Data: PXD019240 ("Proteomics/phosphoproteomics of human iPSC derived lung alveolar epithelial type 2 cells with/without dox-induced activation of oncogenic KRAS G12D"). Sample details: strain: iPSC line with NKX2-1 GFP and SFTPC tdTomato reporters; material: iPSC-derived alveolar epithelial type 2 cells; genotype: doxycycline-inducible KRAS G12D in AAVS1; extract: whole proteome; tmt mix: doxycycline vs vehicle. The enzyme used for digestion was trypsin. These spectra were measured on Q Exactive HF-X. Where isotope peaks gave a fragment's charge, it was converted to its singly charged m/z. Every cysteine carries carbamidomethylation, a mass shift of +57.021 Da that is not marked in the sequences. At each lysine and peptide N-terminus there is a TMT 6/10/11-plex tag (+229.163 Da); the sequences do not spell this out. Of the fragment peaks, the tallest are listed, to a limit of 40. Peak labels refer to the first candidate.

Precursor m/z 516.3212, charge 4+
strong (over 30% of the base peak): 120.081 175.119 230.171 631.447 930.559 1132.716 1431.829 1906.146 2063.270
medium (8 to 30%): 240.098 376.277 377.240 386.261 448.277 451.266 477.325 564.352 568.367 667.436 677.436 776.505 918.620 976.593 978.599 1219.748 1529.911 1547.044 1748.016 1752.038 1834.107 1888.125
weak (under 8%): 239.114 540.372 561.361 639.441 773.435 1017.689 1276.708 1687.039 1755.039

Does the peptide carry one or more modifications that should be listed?
None to report.

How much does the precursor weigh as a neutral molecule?
From (m/z − 1.00728) × 4 we get 2061.256 Da.

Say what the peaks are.
imm(F) = 120.081 | y1 = 175.119 | tag ion = 230.171 | b1 = 377.240 | b2 = 448.277 | b3 = 561.361 | y3 = 631.447 | b4 = 918.620 | y6 = 930.559 | b5 = 1017.689 | b6 = 1132.716 | b7 = 1219.748 | b9 = 1431.829

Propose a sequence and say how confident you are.
FALKVDSPDVKR
Posterior probability: 99%
Other possibilities: -

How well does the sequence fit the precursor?
Calculated m/z: 516.3212; error: +0.1 ppm.